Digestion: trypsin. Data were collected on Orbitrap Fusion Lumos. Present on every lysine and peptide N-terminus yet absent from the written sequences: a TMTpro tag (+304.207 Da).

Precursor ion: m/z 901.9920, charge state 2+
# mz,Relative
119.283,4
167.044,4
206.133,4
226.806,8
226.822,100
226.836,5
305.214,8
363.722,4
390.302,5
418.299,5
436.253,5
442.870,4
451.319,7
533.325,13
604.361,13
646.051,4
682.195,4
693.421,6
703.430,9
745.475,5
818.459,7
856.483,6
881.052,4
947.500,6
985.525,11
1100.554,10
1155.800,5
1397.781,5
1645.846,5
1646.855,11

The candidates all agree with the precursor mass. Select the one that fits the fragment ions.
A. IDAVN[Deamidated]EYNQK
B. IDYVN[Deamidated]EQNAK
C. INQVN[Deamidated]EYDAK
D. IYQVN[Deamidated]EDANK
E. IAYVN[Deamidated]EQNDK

A, that is, IDAVN[Deamidated]EYNQK. A count of matched b and y ions gives 11 for A, 3 for B, 2 for C, 2 for D and 2 for E.

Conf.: 0.99
Marked peaks: 451.32 [y1], 693.42 [y3], 856.48 [y4], 985.53 [y5], 1100.55 [y6], 418.30 [b1], 533.33 [b2], 604.36 [b3], 703.43 [b4], 818.46 [b5], 947.50 [b6], 390.30 [a1], 305.21 [intact tag]